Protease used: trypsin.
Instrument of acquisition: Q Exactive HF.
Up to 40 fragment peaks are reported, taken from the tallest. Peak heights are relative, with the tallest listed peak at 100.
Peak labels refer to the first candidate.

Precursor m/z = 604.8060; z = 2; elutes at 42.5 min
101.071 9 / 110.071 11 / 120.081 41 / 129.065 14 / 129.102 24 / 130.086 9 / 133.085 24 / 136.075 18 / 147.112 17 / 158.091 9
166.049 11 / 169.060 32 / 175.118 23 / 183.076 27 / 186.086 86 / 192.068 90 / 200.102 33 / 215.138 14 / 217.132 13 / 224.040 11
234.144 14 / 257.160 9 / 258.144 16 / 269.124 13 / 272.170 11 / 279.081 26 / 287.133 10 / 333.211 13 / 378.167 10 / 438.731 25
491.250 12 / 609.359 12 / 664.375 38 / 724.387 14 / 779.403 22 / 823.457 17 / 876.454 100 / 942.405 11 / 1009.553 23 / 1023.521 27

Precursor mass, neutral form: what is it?
First m/z − 1.00728, then × 2: 1207.597 Da.

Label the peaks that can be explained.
{"y(1) +R": 175.118, "y(5)": 664.375, "y(6) +D": 779.403, "y(7) +P": 876.454, "y(7)++": 438.731, "y(8) +F": 1023.521, "b(2) +GQ": 186.086, "b(2)-NH3": 169.060, "a(2)": 158.091, "immonium Q": 101.071, "immonium F": 120.081}

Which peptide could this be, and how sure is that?
GQFPDTQLFR
P(correct): 0.99
Close rivals: nothing close
Probable co-eluting peptide: AQSVVDYLVSK, 2+, precursor 604.83. Ions: y(1) 147.112, b(2) 200.102, y(2) 234.144, b(3) 287.133, y(3) 333.211, y(5) 609.359, y(6) 724.387, y(7) 823.457, y(9) 1009.553